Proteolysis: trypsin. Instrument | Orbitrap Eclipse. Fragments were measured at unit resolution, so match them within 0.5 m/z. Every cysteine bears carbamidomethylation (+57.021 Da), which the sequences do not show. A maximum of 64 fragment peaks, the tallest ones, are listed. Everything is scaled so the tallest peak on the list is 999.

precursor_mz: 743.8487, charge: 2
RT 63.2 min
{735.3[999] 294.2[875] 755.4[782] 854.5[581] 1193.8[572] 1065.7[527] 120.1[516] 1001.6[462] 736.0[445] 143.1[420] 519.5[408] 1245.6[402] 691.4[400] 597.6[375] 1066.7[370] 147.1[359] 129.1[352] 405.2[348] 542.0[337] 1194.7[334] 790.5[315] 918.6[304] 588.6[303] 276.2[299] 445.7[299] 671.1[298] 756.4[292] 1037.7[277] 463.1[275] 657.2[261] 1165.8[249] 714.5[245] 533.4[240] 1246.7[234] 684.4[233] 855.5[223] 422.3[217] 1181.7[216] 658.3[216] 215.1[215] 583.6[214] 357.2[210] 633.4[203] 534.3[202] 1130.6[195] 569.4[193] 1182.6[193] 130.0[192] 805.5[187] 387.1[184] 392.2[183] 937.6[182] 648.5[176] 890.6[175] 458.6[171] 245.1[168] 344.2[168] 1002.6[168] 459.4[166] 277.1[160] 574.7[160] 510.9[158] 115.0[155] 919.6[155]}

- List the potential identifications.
  - AAVDEFVAM(ox)NEFK, probability 99%

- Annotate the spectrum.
  parent-H2O^2+ at 735.3, y2 at 294.2, y6 at 755.4, y7 at 854.5, imm F at 120.1, y8 at 1001.6, b2 at 143.1, y10 at 1245.6, y1 at 147.1, y1-H2O at 129.1, y3-H2O at 405.2, y2-H2O at 276.2, y6 isotope at 756.4, y10 isotope at 1246.7, y5 at 684.4, y7 isotope at 855.5, b4 at 357.2, b6 at 633.4, y9 at 1130.6, y8 isotope at 1002.6, a2 at 115.0